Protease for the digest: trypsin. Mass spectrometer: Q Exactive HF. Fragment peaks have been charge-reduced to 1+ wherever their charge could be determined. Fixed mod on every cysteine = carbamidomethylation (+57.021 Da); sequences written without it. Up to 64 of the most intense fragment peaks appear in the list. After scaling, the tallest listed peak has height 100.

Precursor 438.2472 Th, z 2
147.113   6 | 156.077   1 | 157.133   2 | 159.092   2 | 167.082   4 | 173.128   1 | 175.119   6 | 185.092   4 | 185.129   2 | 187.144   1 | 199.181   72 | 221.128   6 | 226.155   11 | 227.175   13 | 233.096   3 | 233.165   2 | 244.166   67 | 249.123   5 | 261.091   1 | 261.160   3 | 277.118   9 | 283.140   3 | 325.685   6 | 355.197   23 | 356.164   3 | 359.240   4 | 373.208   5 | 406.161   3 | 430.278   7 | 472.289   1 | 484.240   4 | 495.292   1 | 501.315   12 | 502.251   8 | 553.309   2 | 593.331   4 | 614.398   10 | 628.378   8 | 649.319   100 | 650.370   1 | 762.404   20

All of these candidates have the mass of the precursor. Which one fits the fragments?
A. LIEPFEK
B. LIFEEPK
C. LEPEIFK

Candidate B.

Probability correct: 99%
Fragment matches: 649.319 y(5), 199.181 a(2), 244.166 y(2), 355.197 y(3)-H2O, 762.404 y(6), 227.175 b(2), 226.155 y(2)-H2O, 277.118 int FE, 502.251 y(4), 147.113 y(1), 249.123 int FE-CO, 373.208 y(3), 484.240 y(4)-H2O, 406.161 int FEE, 261.160 int IF, 233.165 int IF-CO